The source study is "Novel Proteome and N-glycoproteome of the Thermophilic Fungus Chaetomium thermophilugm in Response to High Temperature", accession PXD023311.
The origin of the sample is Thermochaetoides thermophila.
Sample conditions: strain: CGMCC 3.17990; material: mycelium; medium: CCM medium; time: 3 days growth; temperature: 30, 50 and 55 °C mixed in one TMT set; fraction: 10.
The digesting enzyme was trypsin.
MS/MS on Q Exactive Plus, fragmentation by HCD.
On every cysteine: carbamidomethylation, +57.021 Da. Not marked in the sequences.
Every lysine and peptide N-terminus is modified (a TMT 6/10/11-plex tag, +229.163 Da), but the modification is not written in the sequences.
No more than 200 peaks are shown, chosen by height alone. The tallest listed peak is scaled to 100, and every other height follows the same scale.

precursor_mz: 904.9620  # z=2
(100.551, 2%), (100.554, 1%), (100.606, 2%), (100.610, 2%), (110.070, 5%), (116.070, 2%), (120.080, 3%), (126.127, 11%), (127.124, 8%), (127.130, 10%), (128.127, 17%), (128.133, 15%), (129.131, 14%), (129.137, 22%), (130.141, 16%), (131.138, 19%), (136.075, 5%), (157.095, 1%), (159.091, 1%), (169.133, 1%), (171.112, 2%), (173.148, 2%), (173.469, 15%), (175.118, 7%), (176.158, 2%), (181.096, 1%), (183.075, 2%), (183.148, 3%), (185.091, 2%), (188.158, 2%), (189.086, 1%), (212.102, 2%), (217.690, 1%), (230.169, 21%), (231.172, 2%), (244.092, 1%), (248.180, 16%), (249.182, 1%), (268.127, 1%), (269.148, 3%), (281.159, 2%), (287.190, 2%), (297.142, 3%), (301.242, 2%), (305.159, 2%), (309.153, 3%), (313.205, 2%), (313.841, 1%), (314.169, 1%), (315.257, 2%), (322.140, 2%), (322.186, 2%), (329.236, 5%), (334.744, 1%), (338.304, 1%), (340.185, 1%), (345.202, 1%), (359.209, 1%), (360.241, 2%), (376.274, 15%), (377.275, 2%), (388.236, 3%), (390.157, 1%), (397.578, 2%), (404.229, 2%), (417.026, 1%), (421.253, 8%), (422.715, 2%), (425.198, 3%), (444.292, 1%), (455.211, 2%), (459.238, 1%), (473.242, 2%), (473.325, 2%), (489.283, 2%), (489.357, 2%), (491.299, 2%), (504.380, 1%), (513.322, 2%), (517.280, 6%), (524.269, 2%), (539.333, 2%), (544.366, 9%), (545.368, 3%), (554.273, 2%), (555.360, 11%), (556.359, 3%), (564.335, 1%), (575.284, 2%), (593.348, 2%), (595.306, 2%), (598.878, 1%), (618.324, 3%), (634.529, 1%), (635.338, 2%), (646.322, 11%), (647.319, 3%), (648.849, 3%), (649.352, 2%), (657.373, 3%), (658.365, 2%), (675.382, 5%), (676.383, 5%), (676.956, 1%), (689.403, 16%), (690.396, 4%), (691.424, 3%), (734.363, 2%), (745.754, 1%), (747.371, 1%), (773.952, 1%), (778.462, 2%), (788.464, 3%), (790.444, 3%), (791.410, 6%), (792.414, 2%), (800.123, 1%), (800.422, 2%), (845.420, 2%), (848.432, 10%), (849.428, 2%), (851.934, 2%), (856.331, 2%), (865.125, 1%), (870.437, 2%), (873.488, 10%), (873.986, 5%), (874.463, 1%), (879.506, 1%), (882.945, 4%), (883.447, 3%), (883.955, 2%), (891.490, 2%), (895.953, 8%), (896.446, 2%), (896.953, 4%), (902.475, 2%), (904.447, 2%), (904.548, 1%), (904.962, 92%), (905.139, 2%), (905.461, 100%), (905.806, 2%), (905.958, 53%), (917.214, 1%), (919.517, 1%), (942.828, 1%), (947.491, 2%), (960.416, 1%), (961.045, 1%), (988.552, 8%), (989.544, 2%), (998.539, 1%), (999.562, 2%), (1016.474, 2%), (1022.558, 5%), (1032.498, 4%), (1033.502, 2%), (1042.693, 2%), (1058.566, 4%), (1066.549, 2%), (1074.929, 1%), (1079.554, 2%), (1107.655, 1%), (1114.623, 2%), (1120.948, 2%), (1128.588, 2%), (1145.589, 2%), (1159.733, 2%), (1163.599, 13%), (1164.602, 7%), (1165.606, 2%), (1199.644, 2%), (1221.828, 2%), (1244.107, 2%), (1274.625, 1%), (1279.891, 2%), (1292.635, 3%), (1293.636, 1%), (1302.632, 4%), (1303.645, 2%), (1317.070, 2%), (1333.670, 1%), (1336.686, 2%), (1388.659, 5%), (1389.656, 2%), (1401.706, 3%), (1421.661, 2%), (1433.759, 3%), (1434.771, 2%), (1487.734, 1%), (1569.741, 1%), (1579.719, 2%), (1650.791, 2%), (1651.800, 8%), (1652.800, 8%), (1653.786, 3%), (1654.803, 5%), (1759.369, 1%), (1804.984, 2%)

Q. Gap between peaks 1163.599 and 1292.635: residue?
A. That is a gap of 129.036, so it matches glutamate (E) (residue mass 129.043).

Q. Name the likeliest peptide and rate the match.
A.
1. GTEEPTSTLQDVFR [99%]

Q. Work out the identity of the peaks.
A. 120.080 immonium F, 126.127 reporter ion, 127.124 reporter ion, 127.130 reporter ion, 128.127 reporter ion, 128.133 reporter ion, 129.131 reporter ion, 129.137 reporter ion, 130.141 reporter ion, 131.138 reporter ion, 175.118 y1, 230.169 intact tag, 231.172 intact tag iso1, 287.190 b1, 305.159 y2-17, 322.186 y2, 360.241 a2, 388.236 b2, 404.229 y3-17, 421.253 y3, 489.283 a3, 517.280 b3, 618.324 a4, 646.322 b4, 647.319 b4 iso1, 895.953 prec-18^2+, 904.962 prec^2+, 905.461 prec^2+ iso1, 905.958 prec^2+ iso2, 947.491 y8-18, 1032.498 b8, 1033.502 b8 iso1, 1066.549 y9, 1145.589 b9, 1163.599 y10, 1164.602 y10 iso1, 1165.606 y10 iso2, 1274.625 y11-18, 1292.635 y11, 1293.636 y11 iso1, 1388.659 b11, 1389.656 b11 iso1, 1487.734 b12

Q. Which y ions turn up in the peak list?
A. y1, y2, y3, y9, y10 and y11.

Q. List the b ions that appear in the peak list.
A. b1, b2, b3, b4, b8, b9, b11 and b12.

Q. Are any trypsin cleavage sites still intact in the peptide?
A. Missed sites: 0.